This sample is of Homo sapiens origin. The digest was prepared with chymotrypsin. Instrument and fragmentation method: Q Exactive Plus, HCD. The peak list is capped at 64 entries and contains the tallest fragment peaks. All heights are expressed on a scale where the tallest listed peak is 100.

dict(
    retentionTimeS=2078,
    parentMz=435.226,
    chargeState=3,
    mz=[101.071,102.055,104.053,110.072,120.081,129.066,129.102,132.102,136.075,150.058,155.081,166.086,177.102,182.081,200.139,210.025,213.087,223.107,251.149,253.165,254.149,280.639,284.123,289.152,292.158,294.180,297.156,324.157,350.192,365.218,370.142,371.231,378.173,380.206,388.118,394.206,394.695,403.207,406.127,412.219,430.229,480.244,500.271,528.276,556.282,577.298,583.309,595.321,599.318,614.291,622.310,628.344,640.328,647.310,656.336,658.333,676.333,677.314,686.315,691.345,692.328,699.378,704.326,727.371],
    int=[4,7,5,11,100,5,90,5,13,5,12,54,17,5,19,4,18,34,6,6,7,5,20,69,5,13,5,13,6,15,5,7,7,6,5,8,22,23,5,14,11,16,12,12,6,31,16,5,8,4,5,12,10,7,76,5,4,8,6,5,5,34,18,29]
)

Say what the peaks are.
166.086  y1+
294.180  y2+
365.218  y3+
480.244  y4+
577.298  y5+
289.152  y5++
528.276  b4+
599.318  b5+
656.336  b6+
727.371  b7+
280.639  y5-NH3++
253.165  b2-NH3+
628.344  a6+
699.378  a7+
101.071  internal AG-CO
129.066  internal AG
200.139  internal AK
213.087  internal PD
284.123  internal APD
297.156  internal AGAP
412.219  internal PDAK
102.055  imm E
120.081  imm F

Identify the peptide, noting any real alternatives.
IREEAGAPDAKF, firm

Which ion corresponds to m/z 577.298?
m/z 577.298 is y5+: the last 5 residues (PDAKF), charge 1+.

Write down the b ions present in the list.
b4, b5, b6 and b7.

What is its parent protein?
Arf-GAP with GTPase, ANK repeat and PH domain-containing protein 2 (AGAP2, Q99490), residues 457 to 468.

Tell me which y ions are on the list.
y1, y2, y3, y4 and y5.